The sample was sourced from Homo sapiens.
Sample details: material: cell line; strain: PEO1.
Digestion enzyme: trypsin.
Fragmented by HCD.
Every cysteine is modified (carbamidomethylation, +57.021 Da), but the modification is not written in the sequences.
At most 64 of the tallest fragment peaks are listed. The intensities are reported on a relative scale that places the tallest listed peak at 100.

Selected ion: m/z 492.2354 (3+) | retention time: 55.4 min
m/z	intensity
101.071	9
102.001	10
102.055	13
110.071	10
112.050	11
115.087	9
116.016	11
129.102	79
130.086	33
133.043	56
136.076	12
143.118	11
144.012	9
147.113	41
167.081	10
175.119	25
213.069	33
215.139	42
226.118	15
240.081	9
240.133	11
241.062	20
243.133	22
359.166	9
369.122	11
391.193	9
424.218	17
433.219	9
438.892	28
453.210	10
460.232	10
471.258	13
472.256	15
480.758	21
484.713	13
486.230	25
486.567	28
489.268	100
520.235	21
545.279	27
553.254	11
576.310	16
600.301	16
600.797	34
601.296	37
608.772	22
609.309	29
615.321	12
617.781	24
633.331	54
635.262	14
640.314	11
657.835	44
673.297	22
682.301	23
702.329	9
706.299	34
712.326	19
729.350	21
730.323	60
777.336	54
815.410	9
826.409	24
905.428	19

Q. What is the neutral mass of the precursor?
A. Result 1473.684 Da; calc: (m/z − 1.00728) × 3.

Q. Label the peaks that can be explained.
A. 147.113 [y1], 489.268 [y5], 424.218 [y8^2], 480.758 [y9^2], 545.279 [y10^2], 609.309 [y11^2], 657.835 [y12^2], 438.892 [y12^3], 129.102 [y1-18], 130.086 [y1-17], 471.258 [y5-18], 600.301 [y11-18^2], 600.797 [y11-17^2], 240.081 [b2-18], 369.122 [b3-17], 484.713 [b8-18^2], 133.043 [a1], 486.230 [p-18^3], 359.166 [int SRD], 101.071 [imm Q], 102.055 [imm E], 486.567 [p-18^3 iso1], 601.296 [y11-17^2 iso1]

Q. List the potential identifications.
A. CPQELSRDPSGTK, 99%